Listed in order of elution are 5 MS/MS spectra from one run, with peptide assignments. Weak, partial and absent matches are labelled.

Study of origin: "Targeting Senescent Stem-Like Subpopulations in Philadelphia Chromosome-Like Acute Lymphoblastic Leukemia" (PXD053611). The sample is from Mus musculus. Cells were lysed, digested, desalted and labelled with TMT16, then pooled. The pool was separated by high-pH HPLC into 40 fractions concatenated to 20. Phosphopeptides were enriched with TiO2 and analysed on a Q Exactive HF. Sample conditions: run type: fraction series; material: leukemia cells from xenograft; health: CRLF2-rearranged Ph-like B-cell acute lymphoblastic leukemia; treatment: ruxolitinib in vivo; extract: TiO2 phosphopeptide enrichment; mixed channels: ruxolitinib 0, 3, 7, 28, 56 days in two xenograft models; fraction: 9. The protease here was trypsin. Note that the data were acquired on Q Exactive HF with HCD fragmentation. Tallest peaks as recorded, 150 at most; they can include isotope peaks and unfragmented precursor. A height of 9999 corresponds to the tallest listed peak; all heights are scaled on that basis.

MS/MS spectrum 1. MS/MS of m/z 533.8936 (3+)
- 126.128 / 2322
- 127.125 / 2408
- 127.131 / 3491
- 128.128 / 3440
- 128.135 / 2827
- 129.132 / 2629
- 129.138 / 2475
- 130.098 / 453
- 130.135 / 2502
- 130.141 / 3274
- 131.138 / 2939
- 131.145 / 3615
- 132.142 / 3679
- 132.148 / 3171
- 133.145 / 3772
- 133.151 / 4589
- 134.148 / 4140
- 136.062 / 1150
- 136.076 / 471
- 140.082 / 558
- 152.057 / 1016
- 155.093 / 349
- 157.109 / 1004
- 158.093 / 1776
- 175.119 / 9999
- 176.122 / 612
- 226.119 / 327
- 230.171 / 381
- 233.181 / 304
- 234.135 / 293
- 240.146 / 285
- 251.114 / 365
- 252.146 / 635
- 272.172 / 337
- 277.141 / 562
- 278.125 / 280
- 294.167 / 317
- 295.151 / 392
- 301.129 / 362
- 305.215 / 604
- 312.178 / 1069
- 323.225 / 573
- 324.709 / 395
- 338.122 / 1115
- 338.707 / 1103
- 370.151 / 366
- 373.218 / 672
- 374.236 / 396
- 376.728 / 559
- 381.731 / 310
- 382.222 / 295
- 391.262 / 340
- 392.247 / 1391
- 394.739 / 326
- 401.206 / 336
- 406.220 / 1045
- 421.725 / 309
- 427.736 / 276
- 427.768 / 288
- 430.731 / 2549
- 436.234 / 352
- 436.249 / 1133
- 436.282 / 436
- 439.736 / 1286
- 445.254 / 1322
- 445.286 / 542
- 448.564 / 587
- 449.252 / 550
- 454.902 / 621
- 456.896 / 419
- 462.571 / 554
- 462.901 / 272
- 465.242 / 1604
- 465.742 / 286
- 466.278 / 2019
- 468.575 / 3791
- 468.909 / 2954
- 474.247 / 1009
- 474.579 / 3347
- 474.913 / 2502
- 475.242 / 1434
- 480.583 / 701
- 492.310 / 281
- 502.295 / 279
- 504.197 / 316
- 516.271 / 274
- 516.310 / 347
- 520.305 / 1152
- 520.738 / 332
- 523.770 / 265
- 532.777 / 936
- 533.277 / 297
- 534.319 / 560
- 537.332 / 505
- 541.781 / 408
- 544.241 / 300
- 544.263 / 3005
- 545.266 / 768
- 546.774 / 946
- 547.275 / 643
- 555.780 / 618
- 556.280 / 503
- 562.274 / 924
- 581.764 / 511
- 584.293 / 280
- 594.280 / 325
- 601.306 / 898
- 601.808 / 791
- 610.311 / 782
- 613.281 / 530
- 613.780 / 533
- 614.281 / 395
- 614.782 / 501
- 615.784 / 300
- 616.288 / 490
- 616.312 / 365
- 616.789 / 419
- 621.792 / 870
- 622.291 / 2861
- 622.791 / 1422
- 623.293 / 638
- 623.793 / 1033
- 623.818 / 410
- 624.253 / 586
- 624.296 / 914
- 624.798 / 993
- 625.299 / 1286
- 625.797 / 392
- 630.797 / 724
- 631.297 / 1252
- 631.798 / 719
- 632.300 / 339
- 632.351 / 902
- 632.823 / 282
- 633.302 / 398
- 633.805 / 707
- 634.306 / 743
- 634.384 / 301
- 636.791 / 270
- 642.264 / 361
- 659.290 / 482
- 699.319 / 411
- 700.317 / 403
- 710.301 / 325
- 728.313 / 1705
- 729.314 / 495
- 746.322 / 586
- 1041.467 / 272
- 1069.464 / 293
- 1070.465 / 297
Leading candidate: (tmtpro)-SQRS(ph)DS(ph)YHR, probability 98%
Organism: Mus musculus
Peak assignments: 175.119: y1, 312.178: y2, 392.247: b1, 520.305: b2, 338.707: b3(2+), 157.109: y1-H2O, 158.093: y1-NH3, 294.167: y2-H2O, 295.151: y2-NH3, 544.263: y4-H3PO4, 659.290: y5-H3PO4, 502.295: b2-H2O, 373.218: b4-H3PO4(2+), 430.731: b5-H3PO4(2+), 492.310: a2, 136.076: Imm-Y, 305.215: tag ion, 126.128: reporter ion, 127.125: reporter ion, 127.131: reporter ion, 128.128: reporter ion, 128.135: reporter ion, 129.132: reporter ion, 129.138: reporter ion, 130.135: reporter ion, 130.141: reporter ion, 131.138: reporter ion, 131.145: reporter ion, 132.142: reporter ion, 132.148: reporter ion, 133.145: reporter ion, 133.151: reporter ion, 134.148: reporter ion, 176.122: y1 isotope, 545.266: y4-H3PO4 isotope

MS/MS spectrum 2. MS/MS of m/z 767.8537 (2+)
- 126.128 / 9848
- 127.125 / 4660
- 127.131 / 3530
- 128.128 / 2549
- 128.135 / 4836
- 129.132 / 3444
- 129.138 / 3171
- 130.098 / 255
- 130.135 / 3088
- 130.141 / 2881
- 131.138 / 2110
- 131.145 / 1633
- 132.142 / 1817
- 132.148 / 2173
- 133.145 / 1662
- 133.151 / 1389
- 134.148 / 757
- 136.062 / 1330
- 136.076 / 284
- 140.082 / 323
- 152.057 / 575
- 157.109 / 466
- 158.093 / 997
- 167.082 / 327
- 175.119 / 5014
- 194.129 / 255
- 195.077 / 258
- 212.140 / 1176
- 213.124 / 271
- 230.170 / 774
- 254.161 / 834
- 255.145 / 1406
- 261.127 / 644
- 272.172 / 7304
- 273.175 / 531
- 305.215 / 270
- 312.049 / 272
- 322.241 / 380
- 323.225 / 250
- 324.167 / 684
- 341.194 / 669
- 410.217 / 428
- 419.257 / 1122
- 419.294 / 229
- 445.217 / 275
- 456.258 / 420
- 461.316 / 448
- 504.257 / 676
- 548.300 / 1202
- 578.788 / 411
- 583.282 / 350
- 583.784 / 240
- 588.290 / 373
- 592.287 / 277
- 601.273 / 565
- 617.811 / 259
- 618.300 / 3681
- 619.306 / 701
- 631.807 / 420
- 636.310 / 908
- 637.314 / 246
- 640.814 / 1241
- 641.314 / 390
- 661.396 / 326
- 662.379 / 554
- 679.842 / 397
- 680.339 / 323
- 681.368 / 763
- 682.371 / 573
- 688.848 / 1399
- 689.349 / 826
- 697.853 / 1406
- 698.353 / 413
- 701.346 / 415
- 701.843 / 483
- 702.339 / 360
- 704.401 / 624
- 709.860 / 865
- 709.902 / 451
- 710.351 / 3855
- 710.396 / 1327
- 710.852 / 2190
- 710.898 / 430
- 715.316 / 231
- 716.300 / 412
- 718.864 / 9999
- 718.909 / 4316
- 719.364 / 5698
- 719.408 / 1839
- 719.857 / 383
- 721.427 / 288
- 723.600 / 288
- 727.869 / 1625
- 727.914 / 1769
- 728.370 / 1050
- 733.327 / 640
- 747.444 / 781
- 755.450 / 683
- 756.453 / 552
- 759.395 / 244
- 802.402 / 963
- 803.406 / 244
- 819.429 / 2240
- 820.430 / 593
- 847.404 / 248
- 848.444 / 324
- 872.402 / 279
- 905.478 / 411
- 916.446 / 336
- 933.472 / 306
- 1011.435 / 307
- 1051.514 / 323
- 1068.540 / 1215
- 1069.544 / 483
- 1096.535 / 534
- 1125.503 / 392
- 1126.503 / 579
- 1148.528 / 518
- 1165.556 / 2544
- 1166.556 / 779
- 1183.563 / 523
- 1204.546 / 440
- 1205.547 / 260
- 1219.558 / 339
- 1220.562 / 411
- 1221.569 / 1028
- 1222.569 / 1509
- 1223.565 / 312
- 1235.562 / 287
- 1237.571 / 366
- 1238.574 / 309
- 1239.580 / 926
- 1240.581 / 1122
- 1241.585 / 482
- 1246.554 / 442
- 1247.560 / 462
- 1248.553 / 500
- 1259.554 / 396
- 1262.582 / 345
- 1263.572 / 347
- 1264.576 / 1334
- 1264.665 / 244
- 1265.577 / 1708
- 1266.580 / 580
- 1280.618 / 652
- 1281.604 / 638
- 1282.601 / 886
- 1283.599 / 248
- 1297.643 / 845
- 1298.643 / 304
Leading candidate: (tmtpro)-NERDNYS(ph)PR, probability 99%
Organism: Mus musculus
Peak assignments: 175.119: y1, 272.172: y2, 419.257: b1, 548.300: b2, 704.401: b3, 819.429: b4, 410.217: b4(2+), 933.472: b5, 1096.535: b6, 157.109: y1-H2O, 158.093: y1-NH3, 254.161: y2-H2O, 255.145: y2-NH3, 341.194: y3-H3PO4, 504.257: y4-H3PO4, 618.300: y5-H3PO4, 733.327: y6-H3PO4, 445.217: y7-H3PO4(2+), 802.402: b4-NH3, 916.446: b5-NH3, 1165.556: b7-H3PO4, 583.282: b7-H3PO4(2+), 631.807: b8-H3PO4(2+), 905.478: a5, 1068.540: a6, 718.864: precursor-H3PO4(2+), 136.076: Imm-Y, 305.215: tag ion, 126.128: reporter ion, 127.125: reporter ion, 127.131: reporter ion, 128.128: reporter ion, 128.135: reporter ion, 129.132: reporter ion, 129.138: reporter ion, 130.135: reporter ion, 130.141: reporter ion, 131.138: reporter ion, 131.145: reporter ion, 132.142: reporter ion, 132.148: reporter ion, 133.145: reporter ion, 133.151: reporter ion, 134.148: reporter ion, 273.175: y2 isotope, 583.784: b7-H3PO4(2+) isotope, 619.306: y5-H3PO4 isotope, 719.364: precursor-H3PO4(2+) isotope, 803.406: b4-NH3 isotope, 820.430: b4 isotope, 1069.544: a6 isotope, 1166.556: b7-H3PO4 isotope

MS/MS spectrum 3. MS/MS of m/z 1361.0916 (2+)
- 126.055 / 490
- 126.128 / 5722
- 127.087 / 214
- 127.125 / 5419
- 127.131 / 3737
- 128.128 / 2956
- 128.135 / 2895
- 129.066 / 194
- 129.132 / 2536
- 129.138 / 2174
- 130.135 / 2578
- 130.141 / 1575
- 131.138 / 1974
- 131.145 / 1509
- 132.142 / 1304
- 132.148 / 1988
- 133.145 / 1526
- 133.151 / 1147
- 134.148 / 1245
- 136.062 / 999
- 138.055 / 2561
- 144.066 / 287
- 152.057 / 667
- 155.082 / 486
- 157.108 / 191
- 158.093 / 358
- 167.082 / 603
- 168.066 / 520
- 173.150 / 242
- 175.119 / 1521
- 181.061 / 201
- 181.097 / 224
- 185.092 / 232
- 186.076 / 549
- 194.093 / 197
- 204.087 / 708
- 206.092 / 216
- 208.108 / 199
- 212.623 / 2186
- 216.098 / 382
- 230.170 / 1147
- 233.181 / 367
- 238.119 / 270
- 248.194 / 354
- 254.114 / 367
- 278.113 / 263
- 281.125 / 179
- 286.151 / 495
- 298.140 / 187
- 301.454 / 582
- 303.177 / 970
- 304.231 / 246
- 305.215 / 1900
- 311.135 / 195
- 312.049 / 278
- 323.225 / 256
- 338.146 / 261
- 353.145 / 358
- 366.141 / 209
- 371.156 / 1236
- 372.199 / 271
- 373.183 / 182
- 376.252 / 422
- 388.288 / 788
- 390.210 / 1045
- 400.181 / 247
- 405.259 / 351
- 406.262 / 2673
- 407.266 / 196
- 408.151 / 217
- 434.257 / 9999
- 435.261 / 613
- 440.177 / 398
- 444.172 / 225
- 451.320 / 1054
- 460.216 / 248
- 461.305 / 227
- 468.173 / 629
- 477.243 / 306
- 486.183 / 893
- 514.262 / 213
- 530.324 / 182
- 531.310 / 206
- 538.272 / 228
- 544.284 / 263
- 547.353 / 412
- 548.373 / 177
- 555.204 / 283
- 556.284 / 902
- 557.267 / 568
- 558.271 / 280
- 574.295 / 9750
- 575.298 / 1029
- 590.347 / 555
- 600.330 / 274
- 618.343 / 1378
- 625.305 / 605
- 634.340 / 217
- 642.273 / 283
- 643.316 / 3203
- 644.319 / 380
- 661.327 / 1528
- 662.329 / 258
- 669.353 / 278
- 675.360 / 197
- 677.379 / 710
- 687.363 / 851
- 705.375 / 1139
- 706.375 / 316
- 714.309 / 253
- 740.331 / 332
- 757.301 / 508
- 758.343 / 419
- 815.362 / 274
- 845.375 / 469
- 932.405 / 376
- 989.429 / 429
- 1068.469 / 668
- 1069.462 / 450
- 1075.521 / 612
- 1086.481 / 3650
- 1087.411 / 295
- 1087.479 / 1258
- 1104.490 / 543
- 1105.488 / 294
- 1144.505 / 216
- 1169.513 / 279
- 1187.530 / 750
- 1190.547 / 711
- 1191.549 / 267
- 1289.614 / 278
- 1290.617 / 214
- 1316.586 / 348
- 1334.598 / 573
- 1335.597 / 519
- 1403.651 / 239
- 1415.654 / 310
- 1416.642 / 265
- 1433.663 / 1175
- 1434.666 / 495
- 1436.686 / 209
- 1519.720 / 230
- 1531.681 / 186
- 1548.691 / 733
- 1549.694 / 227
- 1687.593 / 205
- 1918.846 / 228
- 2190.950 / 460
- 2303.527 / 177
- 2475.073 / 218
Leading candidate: (tmtpro)-EPSSPGTDDVFTPGSSDS(ph)PSSQR, probability 80%; (tmtpro)-EPSSPGTDDVFTPGSS(ph)DSPSSQR, probability 10%
The fragments leave the site open.
Organism: Mus musculus
Peak assignments, assuming the first: 175.119: y1, 303.177: y2, 390.210: y3, 477.243: y4, 574.295: y5, 1087.411: y10, 434.257: b1, 531.310: b2, 618.343: b3, 705.375: b4, 1075.521: b8, 1190.547: b9, 1289.614: b10, 1436.686: b11, 157.108: y1-H2O, 158.093: y1-NH3, 286.151: y2-NH3, 372.199: y3-H2O, 373.183: y3-NH3, 460.216: y4-NH3, 556.284: y5-H2O, 557.267: y5-NH3, 643.316: y6-H3PO4, 758.343: y7-H3PO4, 845.375: y8-H3PO4, 932.405: y9-H3PO4, 989.429: y10-H3PO4, 1086.481: y11-H3PO4, 1187.530: y12-H3PO4, 1334.598: y13-H3PO4, 1433.663: y14-H3PO4, 1548.691: y15-H3PO4, 1918.846: y19-H3PO4, 600.330: b3-H2O, 687.363: b4-H2O, 1519.720: b12-H2O, 406.262: a1, 590.347: a3, 677.379: a4, 127.087: internal-PG-CO, 155.082: internal-PG, 167.082: internal-PS-H2O, 185.092: internal-PS, 216.098: internal-SQ, 371.156: internal-PGTD, 400.181: internal-PSSQ, 444.172: internal-PGSSD, 486.183: internal-PGTDD, 305.215: tag ion, 126.128: reporter ion, 127.125: reporter ion, 127.131: reporter ion, 128.128: reporter ion, 128.135: reporter ion, 129.132: reporter ion, 129.138: reporter ion, 130.135: reporter ion, 130.141: reporter ion, 131.138: reporter ion, 131.145: reporter ion, 132.142: reporter ion, 132.148: reporter ion, 133.145: reporter ion, 133.151: reporter ion, 134.148: reporter ion, 407.266: a1 isotope, 435.261: b1 isotope, 558.271: y5-NH3 isotope, 575.298: y5 isotope, 644.319: y6-H3PO4 isotope, 706.375: b4 isotope, 1087.479: y11-H3PO4 isotope, 1191.549: b9 isotope, 1290.617: b10 isotope, 1335.597: y13-H3PO4 isotope, 1434.666: y14-H3PO4 isotope, 1549.694: y15-H3PO4 isotope

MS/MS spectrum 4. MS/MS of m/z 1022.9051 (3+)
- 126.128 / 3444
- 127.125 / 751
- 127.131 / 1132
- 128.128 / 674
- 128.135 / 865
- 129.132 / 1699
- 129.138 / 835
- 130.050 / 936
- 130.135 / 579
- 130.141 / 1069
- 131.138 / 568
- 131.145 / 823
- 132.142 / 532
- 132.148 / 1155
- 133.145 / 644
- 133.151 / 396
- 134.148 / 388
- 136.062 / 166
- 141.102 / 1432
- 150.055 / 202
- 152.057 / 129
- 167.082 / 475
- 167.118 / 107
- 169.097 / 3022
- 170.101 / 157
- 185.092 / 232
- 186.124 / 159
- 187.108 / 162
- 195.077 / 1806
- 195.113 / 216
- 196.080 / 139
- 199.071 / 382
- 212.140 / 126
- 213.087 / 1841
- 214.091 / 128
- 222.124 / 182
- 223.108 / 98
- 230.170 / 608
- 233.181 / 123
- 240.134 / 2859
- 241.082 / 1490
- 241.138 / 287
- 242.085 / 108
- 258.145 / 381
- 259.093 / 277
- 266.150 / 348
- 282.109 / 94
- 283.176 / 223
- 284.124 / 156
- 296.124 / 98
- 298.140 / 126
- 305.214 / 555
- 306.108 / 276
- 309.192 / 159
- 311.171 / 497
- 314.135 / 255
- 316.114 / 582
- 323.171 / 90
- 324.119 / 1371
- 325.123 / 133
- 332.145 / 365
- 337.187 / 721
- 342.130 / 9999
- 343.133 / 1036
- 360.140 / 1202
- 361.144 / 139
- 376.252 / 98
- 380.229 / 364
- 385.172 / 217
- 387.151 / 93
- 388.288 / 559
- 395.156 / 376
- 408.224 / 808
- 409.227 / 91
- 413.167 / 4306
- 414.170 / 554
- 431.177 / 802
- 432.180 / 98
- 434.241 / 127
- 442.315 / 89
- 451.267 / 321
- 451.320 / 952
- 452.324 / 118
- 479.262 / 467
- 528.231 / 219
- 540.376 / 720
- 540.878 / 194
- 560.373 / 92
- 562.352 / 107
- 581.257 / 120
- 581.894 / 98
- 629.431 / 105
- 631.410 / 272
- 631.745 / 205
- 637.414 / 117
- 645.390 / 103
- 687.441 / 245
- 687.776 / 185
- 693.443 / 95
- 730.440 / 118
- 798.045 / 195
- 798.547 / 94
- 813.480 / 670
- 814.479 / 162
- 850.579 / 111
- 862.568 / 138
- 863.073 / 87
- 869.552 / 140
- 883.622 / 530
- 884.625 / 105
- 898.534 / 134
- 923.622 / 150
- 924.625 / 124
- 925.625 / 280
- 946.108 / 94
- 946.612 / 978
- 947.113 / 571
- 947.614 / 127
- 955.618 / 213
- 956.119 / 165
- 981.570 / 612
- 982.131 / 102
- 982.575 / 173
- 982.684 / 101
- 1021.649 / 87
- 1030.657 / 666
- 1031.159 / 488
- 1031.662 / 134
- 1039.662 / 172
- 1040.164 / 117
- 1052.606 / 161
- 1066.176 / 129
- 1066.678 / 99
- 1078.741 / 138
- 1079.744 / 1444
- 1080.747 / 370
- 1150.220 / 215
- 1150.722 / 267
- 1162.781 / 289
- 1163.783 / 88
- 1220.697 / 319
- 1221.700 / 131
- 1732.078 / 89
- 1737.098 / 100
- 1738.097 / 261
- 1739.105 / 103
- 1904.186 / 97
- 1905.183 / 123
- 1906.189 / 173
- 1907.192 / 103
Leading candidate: (ac)-SETAPAAPAAPAPAEK(tmtpro)T(ph)PVK(tmtpro)K(tmtpro), probability 99%
Organism: Mus musculus
Peak assignments: 451.320: y1, 883.622: y2, 442.315: y2(2+), 982.684: y3, 1079.744: y4, 540.376: y4(2+), 259.093: b2, 360.140: b3, 431.177: b4, 528.231: b5, 1162.781: y5-H3PO4, 581.894: y5-H3PO4(2+), 798.045: y6-H3PO4(2+), 862.568: y7-H3PO4(2+), 946.612: y9-H3PO4(2+), 982.131: y10-H3PO4(2+), 1030.657: y11-H3PO4(2+), 1066.176: y12-H3PO4(2+), 1150.220: y14-H3PO4(2+), 241.082: b2-H2O, 342.130: b3-H2O, 413.167: b4-H2O, 581.257: b6-H2O, 332.145: a3, 141.102: internal-AP-CO, 169.097: internal-AP, 240.134: internal-APA, 266.150: internal-PAP, 298.140: internal-PAE, 311.171: internal-APAA, 337.187: internal-PAAP, 408.224: internal-PAAPA, 479.262: internal-PAAPAA, 562.352: internal-EK(tmtpro), 629.431: internal-PVK(tmtpro), 730.440: internal-PAEK(tmtpro), 898.534: internal-PAPAEK(tmtpro), 305.214: tag ion, 126.128: reporter ion, 127.125: reporter ion, 127.131: reporter ion, 128.128: reporter ion, 128.135: reporter ion, 129.132: reporter ion, 129.138: reporter ion, 130.135: reporter ion, 130.141: reporter ion, 131.138: reporter ion, 131.145: reporter ion, 132.142: reporter ion, 132.148: reporter ion, 133.145: reporter ion, 133.151: reporter ion, 134.148: reporter ion, 170.101: internal-AP isotope, 241.138: internal-APA isotope, 242.085: b2-H2O isotope, 343.133: b3-H2O isotope, 361.144: b3 isotope, 409.227: internal-PAAPA isotope, 414.170: b4-H2O isotope, 432.180: b4 isotope, 452.324: y1 isotope, 540.878: y4(2+) isotope, 798.547: y6-H3PO4(2+) isotope, 863.073: y7-H3PO4(2+) isotope, 884.625: y2 isotope, 947.113: y9-H3PO4(2+) isotope, 947.614: y9-H3PO4(2+) 2nd isotope, 1031.159: y11-H3PO4(2+) isotope, 1031.662: y11-H3PO4(2+) 2nd isotope, 1066.678: y12-H3PO4(2+) isotope, 1080.747: y4 isotope, 1150.722: y14-H3PO4(2+) isotope, 1163.783: y5-H3PO4 isotope

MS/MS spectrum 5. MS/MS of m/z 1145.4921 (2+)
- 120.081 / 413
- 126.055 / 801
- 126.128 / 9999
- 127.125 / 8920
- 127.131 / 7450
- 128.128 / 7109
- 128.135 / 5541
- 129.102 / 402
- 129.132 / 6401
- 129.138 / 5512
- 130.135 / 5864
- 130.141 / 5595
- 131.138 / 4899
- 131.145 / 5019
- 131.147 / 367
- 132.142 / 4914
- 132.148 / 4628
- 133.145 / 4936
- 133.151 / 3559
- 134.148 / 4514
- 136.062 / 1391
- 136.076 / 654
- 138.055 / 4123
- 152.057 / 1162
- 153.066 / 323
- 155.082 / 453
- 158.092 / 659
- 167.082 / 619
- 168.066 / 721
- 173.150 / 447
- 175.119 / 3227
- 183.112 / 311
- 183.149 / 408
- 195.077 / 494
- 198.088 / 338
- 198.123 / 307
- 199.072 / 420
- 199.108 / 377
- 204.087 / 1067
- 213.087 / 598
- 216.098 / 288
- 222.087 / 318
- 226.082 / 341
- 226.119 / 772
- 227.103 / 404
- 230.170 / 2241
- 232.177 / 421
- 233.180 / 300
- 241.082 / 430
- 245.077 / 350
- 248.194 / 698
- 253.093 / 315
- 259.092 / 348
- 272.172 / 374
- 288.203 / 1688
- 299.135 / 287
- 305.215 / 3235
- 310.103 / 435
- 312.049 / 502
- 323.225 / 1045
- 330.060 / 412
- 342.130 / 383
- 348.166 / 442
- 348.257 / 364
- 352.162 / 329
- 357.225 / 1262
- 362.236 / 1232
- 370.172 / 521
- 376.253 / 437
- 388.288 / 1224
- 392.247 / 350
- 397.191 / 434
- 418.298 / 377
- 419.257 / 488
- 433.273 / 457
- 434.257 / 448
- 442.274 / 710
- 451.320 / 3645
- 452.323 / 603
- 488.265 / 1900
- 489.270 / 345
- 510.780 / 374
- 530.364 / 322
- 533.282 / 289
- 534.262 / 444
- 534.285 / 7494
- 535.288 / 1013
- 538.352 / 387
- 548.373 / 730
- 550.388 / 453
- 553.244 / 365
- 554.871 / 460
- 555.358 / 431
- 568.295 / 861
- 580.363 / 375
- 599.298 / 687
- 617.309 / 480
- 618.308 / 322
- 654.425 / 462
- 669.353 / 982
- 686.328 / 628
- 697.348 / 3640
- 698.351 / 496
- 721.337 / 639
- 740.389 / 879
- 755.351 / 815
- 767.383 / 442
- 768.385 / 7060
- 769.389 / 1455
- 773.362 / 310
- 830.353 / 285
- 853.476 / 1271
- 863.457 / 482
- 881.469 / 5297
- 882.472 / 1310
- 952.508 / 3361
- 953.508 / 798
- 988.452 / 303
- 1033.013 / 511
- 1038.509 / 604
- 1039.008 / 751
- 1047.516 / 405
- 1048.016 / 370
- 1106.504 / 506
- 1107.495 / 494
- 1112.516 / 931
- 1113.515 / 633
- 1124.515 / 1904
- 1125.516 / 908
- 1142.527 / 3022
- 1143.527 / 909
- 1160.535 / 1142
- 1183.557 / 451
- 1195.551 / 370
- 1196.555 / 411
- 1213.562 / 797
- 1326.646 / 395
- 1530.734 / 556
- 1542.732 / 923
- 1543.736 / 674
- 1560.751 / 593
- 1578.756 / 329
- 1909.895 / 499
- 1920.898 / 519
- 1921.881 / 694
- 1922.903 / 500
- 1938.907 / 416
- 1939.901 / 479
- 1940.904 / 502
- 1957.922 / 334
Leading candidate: (tmtpro)-GGDYALAPGS(ph)QSSEMS(ph)LR, probability 40%; (tmtpro)-GGDYALAPGSQSS(ph)EMS(ph)LR, probability 35%; (tmtpro)-GGDYALAPGSQS(ph)SEMS(ph)LR, probability 25%
The fragments leave the site open.
Peak assignments, assuming the first: 175.119: y1, 288.203: y2, 362.236: b1, 419.257: b2, 534.285: b3, 697.348: b4, 768.385: b5, 881.469: b6, 952.508: b7, 158.092: y1-NH3, 357.225: y3-H3PO4, 488.265: y4-H3PO4, 617.309: y5-H3PO4, 863.457: b6-H2O, 669.353: a4, 740.389: a5, 853.476: a6, 226.119: internal-APG, 136.076: Imm-Y, 305.215: tag ion, 126.128: reporter ion, 127.125: reporter ion, 127.131: reporter ion, 128.128: reporter ion, 128.135: reporter ion, 129.132: reporter ion, 129.138: reporter ion, 130.135: reporter ion, 130.141: reporter ion, 131.138: reporter ion, 131.145: reporter ion, 131.147: reporter ion, 132.142: reporter ion, 132.148: reporter ion, 133.145: reporter ion, 133.151: reporter ion, 134.148: reporter ion, 489.270: y4-H3PO4 isotope, 535.288: b3 isotope, 618.308: y5-H3PO4 isotope, 698.351: b4 isotope, 769.389: b5 isotope, 882.472: b6 isotope, 953.508: b7 isotope